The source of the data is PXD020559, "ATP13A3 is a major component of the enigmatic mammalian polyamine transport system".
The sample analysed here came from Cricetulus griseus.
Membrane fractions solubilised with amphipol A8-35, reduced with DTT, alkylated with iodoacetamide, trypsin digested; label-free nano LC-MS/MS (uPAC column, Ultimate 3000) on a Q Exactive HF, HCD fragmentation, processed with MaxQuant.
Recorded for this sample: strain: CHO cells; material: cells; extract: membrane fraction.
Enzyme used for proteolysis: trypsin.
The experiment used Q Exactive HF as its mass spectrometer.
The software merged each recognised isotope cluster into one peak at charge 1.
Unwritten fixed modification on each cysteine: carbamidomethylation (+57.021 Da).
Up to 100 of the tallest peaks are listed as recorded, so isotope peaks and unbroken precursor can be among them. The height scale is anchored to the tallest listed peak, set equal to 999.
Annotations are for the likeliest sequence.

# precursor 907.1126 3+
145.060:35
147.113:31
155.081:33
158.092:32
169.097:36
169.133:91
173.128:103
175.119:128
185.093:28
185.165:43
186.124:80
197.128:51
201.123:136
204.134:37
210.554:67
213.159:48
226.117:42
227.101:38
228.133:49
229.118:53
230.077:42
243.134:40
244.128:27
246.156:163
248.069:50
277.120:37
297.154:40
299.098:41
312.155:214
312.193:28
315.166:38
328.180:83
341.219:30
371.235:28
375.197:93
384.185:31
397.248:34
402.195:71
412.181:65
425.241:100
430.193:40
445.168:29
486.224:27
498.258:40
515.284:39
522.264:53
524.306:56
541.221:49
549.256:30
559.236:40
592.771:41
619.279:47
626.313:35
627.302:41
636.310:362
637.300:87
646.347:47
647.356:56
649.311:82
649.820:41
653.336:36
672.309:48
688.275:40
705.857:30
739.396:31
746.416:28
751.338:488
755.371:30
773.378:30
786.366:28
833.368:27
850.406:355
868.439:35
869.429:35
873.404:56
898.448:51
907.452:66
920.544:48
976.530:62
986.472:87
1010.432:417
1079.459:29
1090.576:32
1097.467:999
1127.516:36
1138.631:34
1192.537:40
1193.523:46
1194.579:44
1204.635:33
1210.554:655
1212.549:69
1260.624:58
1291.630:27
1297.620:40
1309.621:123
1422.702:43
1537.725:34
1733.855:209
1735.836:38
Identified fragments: none made
Peptide matches: no peptide assigned
Neutral mass: 2718.316 Da